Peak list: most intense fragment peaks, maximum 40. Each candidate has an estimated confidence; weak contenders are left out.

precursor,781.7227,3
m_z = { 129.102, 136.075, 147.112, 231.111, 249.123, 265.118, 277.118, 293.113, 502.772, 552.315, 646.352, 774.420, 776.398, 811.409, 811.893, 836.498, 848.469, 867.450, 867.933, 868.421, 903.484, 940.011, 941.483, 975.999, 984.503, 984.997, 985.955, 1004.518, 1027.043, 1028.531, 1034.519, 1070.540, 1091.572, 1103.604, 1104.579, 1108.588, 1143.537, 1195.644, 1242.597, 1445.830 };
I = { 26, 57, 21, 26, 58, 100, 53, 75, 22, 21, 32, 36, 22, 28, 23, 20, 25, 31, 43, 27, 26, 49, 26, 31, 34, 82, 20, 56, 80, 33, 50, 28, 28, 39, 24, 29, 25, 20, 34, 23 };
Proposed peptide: EFVSFLNSSHSPYHTVHNIK
Confidence: high, 90%
PTMs: none
Monoisotopic mass: 2342.1444 Da
Precursor error: +0.8 ppm
Backbone bonds with an ion: 7 of 19
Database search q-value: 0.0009
Precursor neutral mass: 2342.146 Da
Peak assignments: 147.112 [y1 +K] | 848.469 [y7] | 1108.588 [y9 +PY] | 1195.644 [y10 +S] | 867.450 [y15++] | 984.503 [y17++ +SF] | 277.118 [b2 +EF] | 129.102 [y1-H2O] | 1091.572 [y9-NH3] | 249.123 [a2] | 136.075 [immonium Y]

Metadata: Yeast (Saccharomyces cerevisiae) strains expressing HA-tagged Tom40 or a Tom40-18 variant were compared with a pdr5-deletion strain carrying the empty p426-ADH vector, four replicates each. The design likely probes proteins associated with the mitochondrial outer membrane translocase Tom40. Conditions of this sample: organism: Saccharomyces cerevisiae. The peptides come from proteins digested with trypsin. Spectra were acquired by HCD fragmentation.